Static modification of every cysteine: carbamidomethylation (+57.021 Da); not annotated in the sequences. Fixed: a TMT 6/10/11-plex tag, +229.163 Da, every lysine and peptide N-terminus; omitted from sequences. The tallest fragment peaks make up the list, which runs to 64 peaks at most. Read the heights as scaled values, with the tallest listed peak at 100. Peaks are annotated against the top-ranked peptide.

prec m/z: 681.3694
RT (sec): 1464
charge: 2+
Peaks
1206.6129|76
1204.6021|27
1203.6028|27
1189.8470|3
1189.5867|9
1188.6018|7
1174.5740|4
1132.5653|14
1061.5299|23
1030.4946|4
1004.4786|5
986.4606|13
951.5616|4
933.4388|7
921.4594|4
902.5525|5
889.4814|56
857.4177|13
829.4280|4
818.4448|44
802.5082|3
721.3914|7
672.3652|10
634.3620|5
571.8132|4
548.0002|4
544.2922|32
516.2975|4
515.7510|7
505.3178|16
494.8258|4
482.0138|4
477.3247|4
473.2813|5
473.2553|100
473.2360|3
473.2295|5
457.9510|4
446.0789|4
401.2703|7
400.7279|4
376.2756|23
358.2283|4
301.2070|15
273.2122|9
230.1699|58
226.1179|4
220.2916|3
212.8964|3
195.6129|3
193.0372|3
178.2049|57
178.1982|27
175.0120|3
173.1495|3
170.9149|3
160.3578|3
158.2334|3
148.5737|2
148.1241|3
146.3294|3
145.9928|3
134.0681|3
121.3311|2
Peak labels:
ion	m/z
y(1)	376.2756
y(2)	505.3178
y(3)	634.3620
y(4)	721.3914
y(5)	818.4448
y(6)	889.4814
y(8)	1061.5299
b(1)	301.2070
b(2)	358.2283
b(3)	473.2553
b(4)	544.2922
b(7)	857.4177
b(8)	986.4606
a(1)	273.2122
a(4)	516.2975
a(7)	829.4280
prec-H2O++	672.3652
cleaved tag	230.1699
Proposed peptide: AGDAPSEEK [0.99]
Cleavages seen: 8 of 8; Source protein: Neuromodulin (Gap43, P06837); Residues: 105-113; Species: Mus musculus

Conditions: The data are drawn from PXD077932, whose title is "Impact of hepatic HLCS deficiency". Taxonomy: Mus musculus. Experimental condition: run type: fraction series; material: liver; genotype: Hlcs floxed; time: 24 h fasted; tmt mix: eGFP-injected control and iCre-injected Hlcs liver knockout; fraction: 8. Proteolysis was carried out with trypsin. The spectra come from Orbitrap Fusion Lumos, and fragmentation was by HCD.